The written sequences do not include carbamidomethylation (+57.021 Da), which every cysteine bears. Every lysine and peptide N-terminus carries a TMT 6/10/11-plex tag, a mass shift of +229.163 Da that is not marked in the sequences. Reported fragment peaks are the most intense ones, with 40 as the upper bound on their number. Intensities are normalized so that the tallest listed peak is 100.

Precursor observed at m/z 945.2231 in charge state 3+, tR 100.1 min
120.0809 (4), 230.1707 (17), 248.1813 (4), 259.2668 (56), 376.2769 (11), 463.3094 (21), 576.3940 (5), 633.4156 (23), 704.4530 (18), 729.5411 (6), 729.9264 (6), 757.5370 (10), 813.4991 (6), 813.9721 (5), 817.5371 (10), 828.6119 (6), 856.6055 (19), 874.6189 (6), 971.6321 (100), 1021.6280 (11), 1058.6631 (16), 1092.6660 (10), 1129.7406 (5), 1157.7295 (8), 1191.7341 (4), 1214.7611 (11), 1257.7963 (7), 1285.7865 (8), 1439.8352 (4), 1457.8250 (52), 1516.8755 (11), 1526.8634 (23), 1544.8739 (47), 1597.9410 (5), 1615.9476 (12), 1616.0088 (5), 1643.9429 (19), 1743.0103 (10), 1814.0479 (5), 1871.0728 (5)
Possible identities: {"GKLVNSVGAGDSVVAGFLAGISK": "90%"}
Formula: C119[13C]12H220N29[15N]3O36
Precursor error: -7.3 ppm
Share of listed intensity explained: 33%
Bond coverage: 11 of 22
Organism: Bacillus subtilis
Observed mass: 2832.647 Da
Annotated peaks: 376.2769: y1, 463.3094: y2, 576.3940: y3, 633.4156: y4, 704.4530: y5, 817.5371: y6, 1021.6280: y8, 1092.6660: y9, 1191.7341: y10, 757.5370: b3, 856.6055: b4, 1439.8352: b11-NH3, 1526.8634: b12-NH3, 729.5411: a3, 828.6119: a4, 120.0809: imm F, 230.1707: cleaved tag

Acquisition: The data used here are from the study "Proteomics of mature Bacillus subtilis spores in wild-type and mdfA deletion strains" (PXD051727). Species sampled: Bacillus subtilis PY79. Recorded for this sample: strain: PY79; material: mature spores; extract: high pH reversed-phase peptide fraction; fraction: 7. For digestion, trypsin was used. Which instrument? Orbitrap Fusion.